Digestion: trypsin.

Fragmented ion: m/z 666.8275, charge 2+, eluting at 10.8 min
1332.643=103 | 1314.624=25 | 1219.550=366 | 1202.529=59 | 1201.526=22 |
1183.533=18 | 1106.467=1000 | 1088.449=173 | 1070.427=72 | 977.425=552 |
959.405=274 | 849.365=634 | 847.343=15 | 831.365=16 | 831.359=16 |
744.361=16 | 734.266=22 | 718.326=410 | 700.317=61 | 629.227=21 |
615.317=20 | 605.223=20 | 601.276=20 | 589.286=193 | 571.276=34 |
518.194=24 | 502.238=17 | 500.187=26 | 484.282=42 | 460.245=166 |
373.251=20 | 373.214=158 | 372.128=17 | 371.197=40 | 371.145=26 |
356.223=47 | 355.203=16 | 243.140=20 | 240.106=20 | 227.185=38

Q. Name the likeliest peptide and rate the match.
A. ILEQMEESPEK
Estimated confidence: 99%

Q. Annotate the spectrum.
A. 1106.467 = y9, 849.365 = y7, 977.425 = y8, 718.326 = y6, 1219.550 = y10, 959.405 = y8-H2O, 589.286 = y5, 1088.449 = y9-H2O, 460.245 = y4, 1332.643 = parent, 700.317 = y6-H2O, 1202.529 = y10-NH3, 356.223 = b3, 484.282 = b4, 571.276 = y5-H2O, 518.194 = EQME internal, 615.317 = b5, 601.276 = y10-H2O^2, 831.359 = y7-H2O, 355.203 = y3-H2O, 744.361 = b6

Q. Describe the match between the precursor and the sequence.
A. By calculation the m/z is 666.8212, which means an error of +9.4 ppm.

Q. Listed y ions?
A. y4, y5, y6, y7, y8, y9 and y10.